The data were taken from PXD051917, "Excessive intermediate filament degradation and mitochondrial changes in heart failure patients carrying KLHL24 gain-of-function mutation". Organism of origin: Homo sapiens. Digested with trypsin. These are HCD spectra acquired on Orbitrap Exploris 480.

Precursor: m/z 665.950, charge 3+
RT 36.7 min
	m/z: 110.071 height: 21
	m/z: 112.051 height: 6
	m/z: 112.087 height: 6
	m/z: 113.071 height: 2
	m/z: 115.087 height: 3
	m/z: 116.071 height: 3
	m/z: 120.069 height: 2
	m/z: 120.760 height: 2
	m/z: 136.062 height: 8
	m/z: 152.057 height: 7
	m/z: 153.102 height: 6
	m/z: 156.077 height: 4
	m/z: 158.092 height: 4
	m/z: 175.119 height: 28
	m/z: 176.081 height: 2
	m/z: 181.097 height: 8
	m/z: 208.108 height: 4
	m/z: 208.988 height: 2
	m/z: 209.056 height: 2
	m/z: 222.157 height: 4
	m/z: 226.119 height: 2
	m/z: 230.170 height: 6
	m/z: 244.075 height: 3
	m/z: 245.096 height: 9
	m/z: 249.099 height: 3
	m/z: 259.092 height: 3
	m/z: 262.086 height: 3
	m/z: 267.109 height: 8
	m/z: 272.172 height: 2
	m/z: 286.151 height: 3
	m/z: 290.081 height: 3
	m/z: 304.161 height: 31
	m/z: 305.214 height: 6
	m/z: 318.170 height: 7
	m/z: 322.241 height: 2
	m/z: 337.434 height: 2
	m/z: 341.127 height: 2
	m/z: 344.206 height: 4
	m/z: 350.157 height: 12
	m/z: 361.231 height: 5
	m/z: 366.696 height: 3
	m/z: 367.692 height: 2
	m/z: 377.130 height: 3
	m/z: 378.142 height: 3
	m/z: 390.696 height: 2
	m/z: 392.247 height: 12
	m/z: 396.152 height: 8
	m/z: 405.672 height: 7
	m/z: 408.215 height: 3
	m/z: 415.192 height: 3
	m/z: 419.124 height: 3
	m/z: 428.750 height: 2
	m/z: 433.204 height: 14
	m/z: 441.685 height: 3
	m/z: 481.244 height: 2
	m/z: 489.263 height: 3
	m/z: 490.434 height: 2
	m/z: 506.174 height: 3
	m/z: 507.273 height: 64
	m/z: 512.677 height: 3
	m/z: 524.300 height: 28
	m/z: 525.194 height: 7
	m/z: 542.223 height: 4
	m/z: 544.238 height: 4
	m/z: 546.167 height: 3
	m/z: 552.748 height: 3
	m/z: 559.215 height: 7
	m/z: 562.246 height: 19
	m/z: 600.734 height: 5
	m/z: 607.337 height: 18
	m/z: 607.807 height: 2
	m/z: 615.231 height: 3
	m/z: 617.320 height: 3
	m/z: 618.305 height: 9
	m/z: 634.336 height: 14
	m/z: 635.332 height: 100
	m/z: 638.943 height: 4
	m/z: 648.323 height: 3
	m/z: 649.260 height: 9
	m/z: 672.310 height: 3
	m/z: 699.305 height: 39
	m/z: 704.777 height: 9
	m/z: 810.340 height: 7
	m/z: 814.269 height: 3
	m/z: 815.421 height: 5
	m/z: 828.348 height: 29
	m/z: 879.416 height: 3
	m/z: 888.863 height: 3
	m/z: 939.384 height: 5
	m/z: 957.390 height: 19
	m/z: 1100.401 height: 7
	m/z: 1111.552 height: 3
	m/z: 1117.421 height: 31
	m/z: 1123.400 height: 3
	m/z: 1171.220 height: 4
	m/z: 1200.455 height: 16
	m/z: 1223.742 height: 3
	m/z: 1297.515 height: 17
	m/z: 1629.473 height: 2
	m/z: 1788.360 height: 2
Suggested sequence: [TMTpro]-SDQPM[Oxidation]C[Carbamidomethyl]EEHEEER
Confidence: 0.99
Mods: a TMTpro tag on the N-terminus, oxidation on M5 and carbamidomethylation on C6
Formula: C72[13C]7H123N21[15N]2O33S2
Explained intensity: 71%
Cleavages seen: 11 of 12
Protein match: Tripartite motif-containing protein 55 (TRIM55, Q9BYV6)
Location: 119-131
Observed mass: 1994.828 Da
Stretches of unproven order: P4-M5
Peak labels:
y1: 175.119
y2: 304.161
y3: 433.204
y4: 562.246
y5: 699.305
y5^2+: 350.157
y6: 828.348
y7: 957.390
y8: 1117.421
y8^2+: 559.215
b1: 392.247
b2: 507.273
b3: 635.332
b5: 879.416
y1-NH3: 158.092
y2-H2O: 286.151
y3-H2O: 415.192
y4-H2O: 544.238
y6-H2O: 810.340
y6-H2O^2+: 405.672
y7-H2O: 939.384
y8-NH3: 1100.401
y9-CH4SO: 1200.455
y10-CH4SO: 1297.515
b2-H2O: 489.263
b3-H2O: 617.320
b3-NH3: 618.305
b5-CH4SO: 815.421
a3: 607.337
int. QP: 226.119
int. PM[Oxidation]: 245.096
int. EH-H2O: 249.099
int. EE: 259.092
int. C[Carbamidomethyl]E-CO: 262.086
int. EH: 267.109
int. C[Carbamidomethyl]E: 290.081
int. EEH-H2O: 378.142
int. EEH: 396.152
int. C[Carbamidomethyl]EE: 419.124
int. EEHE: 525.194
immonium H: 110.071
immonium R-NH3: 112.087
tag ion: 305.214